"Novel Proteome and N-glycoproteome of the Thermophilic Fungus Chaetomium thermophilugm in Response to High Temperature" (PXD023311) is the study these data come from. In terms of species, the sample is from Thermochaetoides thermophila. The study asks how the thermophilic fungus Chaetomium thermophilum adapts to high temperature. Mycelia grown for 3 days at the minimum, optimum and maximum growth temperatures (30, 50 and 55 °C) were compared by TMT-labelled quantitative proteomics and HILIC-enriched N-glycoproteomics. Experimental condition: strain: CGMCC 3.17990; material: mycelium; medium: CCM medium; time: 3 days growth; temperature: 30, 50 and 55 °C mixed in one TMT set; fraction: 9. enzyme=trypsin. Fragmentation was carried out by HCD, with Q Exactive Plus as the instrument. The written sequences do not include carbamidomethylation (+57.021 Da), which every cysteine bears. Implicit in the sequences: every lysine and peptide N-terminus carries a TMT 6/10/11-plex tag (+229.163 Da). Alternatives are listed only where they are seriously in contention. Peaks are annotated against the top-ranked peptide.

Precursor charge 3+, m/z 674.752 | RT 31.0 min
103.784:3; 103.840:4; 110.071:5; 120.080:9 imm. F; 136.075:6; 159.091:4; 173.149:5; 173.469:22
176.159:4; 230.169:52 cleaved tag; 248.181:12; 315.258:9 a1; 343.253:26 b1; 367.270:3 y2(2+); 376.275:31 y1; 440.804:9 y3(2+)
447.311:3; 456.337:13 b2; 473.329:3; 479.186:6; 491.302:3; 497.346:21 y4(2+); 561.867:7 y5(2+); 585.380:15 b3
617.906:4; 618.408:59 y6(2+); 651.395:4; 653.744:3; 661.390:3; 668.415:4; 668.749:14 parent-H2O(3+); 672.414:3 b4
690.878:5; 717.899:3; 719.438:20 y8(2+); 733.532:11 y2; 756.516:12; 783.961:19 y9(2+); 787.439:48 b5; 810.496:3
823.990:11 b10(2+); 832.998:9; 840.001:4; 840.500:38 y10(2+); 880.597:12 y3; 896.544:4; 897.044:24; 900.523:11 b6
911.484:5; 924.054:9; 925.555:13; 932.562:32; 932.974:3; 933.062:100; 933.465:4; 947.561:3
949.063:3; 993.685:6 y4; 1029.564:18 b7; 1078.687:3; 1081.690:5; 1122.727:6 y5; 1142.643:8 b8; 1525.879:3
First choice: LLESDIELFKK (confidence 0.99)
Mods: only the fixed ones; Formula: C86[13C]12H163N16[15N]3O25; Monoisotopic mass: 2021.2381 Da; Intensity explained: 58%; Backbone bonds with an ion: 10 of 10; Protein: Dipeptidyl peptidase 3 (CTHT_0009590, G0S0D1); Organism: Chaetomium thermophilum; Precursor neutral mass: 2021.234 Da; Specificity: one end was not made by the enzyme; Order not fixed by the main ion series: none